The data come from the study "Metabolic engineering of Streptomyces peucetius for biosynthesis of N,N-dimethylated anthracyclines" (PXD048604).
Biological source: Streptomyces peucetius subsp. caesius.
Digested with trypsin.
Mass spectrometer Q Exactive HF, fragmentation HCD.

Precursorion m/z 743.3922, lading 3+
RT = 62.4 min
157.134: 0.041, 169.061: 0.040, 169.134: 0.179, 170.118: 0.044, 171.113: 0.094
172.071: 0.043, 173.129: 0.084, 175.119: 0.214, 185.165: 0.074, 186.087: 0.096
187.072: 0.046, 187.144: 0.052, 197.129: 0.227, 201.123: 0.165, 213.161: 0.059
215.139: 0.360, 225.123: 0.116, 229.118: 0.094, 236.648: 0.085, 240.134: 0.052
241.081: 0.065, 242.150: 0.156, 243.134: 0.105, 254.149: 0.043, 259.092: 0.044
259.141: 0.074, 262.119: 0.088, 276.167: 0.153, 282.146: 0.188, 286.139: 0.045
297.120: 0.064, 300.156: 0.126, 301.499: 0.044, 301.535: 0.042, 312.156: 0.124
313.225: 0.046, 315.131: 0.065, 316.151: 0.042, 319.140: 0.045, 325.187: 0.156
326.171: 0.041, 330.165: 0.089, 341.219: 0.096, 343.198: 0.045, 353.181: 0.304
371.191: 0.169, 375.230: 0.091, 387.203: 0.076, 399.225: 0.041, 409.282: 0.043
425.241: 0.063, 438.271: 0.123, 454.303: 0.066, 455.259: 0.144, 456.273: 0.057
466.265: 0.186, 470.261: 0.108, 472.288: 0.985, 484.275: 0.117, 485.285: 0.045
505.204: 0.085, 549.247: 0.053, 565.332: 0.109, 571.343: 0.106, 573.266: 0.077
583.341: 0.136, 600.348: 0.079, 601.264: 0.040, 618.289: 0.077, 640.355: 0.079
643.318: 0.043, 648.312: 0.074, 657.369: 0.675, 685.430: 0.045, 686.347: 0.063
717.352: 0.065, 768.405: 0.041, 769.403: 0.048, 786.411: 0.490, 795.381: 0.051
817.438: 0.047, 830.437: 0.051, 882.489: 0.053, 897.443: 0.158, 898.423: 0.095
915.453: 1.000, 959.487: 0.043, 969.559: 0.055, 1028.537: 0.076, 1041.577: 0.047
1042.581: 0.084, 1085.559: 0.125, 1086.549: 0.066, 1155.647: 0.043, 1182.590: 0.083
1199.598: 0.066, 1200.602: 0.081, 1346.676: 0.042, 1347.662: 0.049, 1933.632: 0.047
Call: EIGAIVLGEFNGIEEGQPVTR (confidence 99%)
Intensity explained: 74%
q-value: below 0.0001
Source protein: ATP synthase subunit alpha (atpA, A0ABY6IC07)
Location: 74-94
Measured neutral mass: 2227.155 Da
Order taken from the database: E1-I2, L7-E9, P18-V19
Labelled peaks: 169.061 internal-GE-H2O | 169.134 internal-PV-CO | 171.113 internal-IG | 172.071 internal-NG | 173.129 internal-VT-CO | 175.119 y_1 | 185.165 internal-IV-CO | 186.087 internal-GQ | 187.072 internal-GE | 197.129 internal-PV | 201.123 internal-VT | 213.161 internal-IV | 215.139 a_2 | 225.123 b_2-H2O | 236.648 y_4(2+) | 241.081 internal-EE-H2O | 242.150 internal-IGA | 243.134 b_2 | 259.092 internal-EE | 259.141 y_2-NH3 | 262.119 internal-FN | 276.167 y_2 | 282.146 b_3-H2O | 297.120 internal-EGQ-H2O | 300.156 b_3 | 315.131 internal-EGQ | 319.140 internal-FNG | 325.187 internal-QPV | 341.219 internal-GAIV | 343.198 a_4 | 353.181 b_4-H2O | 371.191 b_4 | 399.225 internal-VLGE | 455.259 y_4-NH3 | 466.265 b_5-H2O | 472.288 y_4 | 484.275 b_5 | 565.332 b_6-H2O | 583.341 b_6 | 600.348 y_5 | 657.369 y_6 | 768.405 y_7-H2O | 786.411 y_7 | 882.489 b_9 | 897.443 y_8-H2O | 898.423 y_8-NH3 | 915.453 y_8 | 1028.537 y_9 | 1085.559 y_10 | 1199.598 y_11 | 1200.602 y_11 13C | 1346.676 y_12